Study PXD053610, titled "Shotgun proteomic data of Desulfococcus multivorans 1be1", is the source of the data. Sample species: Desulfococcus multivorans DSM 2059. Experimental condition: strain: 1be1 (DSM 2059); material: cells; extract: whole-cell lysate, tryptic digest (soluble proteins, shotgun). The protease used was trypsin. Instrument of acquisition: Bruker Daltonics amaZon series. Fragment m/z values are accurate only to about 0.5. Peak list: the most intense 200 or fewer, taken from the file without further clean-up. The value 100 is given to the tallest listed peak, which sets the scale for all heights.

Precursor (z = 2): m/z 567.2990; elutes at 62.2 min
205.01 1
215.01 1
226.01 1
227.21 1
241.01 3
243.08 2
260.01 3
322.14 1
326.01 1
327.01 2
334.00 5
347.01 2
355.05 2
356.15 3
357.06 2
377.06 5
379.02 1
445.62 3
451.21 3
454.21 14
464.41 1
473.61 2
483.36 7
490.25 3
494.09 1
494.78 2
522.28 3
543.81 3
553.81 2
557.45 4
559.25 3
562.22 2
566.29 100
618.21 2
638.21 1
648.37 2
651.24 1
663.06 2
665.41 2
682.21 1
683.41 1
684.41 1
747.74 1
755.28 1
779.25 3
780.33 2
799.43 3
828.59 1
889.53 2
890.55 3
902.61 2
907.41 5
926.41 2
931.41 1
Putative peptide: LIQGAEAEFR, probability 99%
Formula: C50H80N14O16 | Theoretical neutral mass: 1132.5877 Da | Error: -3.7 ppm | Matched intensity: 18% | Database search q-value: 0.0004 | Protein: Malonyl CoA-acyl carrier protein transacylase (dsmv_1722, S7TZ28) | Taxon: Desulfococcus multivorans | Neutral mass: 1132.583 Da
Peak labels: 322.14 = y2+, 355.05 = b3+, 451.21 = y3+, 454.21 = y8++, 483.36 = b5+, 522.28 = y4+, 651.24 = y5+, 665.41 = b7-H2O+, 779.25 = y7+, 907.41 = y8+